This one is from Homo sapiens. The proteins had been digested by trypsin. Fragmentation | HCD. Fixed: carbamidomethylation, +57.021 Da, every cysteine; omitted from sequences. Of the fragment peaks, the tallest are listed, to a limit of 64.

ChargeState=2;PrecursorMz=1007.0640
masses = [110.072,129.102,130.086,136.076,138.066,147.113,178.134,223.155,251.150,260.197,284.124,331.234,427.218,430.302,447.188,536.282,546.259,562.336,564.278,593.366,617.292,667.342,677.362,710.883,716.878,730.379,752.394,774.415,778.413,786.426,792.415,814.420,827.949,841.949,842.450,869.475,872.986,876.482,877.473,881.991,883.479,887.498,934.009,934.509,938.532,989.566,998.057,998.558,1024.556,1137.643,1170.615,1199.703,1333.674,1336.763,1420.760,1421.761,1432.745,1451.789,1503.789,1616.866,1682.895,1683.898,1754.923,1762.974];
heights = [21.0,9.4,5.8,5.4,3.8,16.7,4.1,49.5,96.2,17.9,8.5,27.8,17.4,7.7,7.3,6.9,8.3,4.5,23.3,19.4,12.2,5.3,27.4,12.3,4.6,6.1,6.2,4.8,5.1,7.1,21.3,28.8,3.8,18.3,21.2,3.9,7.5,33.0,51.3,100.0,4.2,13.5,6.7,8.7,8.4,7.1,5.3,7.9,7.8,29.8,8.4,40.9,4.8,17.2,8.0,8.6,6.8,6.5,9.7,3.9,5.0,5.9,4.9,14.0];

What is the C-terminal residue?
Lysine, i.e. K.

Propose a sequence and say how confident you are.
HLPTLDHPIIPADYVAIK, 0.99

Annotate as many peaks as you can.
110.072 [immonium H], 129.102 [y1-H2O], 130.086 [y1-NH3], 136.076 [immonium Y], 147.113 [y1], 223.155 [a2], 251.150 [b2], 260.197 [y2], 284.124 [internal PAD], 331.234 [y3], 427.218 [internal PTLD], 430.302 [y4], 447.188 [internal PADY], 546.259 [internal PADYV], 562.336 [b5], 564.278 [internal PTLDH], 593.366 [y5], 617.292 [internal PADYVA], 677.362 [b6], 710.883 [b13 2+], 786.426 [a7], 792.415 [b14 2+], 814.420 [b7], 841.949 [b15 2+], 842.450 [b15 2+ isotope], 872.986 [y16-H2O 2+], 876.482 [y8], 877.473 [b16 2+], 881.991 [y16 2+], 934.009 [b17 2+], 934.509 [b17 2+ isotope], 938.532 [y17 2+], 989.566 [y9], 998.057 [prec-H2O 2+], 998.558 [prec-NH3 2+], 1024.556 [b9], 1137.643 [b10], 1199.703 [y11], 1336.763 [y12], 1420.760 [b13], 1421.761 [b13 isotope], 1451.789 [y13], 1682.895 [b15], 1683.898 [b15 isotope], 1762.974 [y16]

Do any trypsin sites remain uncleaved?
None.

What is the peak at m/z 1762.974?
What appears at m/z 1762.974 is y16, namely the last 16 residues (PTLDHPIIPADYVAIK), charge 1+.

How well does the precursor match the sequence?
The calculated m/z comes out at 1007.0620, for an error of +2.0 ppm.

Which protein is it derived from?
Carbamoyl-phosphate synthase [ammonia], mitochondrial (CPS1, P31327), residues 1292 to 1309.